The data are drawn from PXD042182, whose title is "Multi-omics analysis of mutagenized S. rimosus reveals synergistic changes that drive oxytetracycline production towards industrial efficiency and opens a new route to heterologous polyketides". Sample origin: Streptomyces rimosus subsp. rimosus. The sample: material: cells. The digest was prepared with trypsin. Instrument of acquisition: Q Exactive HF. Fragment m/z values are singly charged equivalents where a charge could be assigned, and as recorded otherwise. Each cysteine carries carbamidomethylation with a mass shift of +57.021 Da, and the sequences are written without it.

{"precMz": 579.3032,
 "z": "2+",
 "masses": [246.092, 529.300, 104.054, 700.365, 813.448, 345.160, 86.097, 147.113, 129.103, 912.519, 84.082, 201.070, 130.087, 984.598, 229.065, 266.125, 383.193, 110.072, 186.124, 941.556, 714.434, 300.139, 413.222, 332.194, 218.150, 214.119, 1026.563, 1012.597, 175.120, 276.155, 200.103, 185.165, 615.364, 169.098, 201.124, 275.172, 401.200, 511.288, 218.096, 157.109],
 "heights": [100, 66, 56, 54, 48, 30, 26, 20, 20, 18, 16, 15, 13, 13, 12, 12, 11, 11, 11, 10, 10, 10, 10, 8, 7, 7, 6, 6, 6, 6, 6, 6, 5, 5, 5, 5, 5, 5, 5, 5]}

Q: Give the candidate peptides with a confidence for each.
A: MNVIGNPGVEK 0.99

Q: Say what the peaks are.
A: 147.113 (y1), 276.155 (y2), 529.300 (y5), 700.365 (y7), 813.448 (y8), 912.519 (y9), 1026.563 (y10), 246.092 (b2), 345.160 (b3), 129.103 (y1-H2O), 130.087 (y1-NH3), 511.288 (y5-H2O), 229.065 (b2-NH3), 218.096 (a2), 186.124 (int NV-CO), 214.119 (int NV), 383.193 (int PGVE), 84.082 (K-NH3 immonium), 86.097 (L/I immonium), 104.054 (M immonium)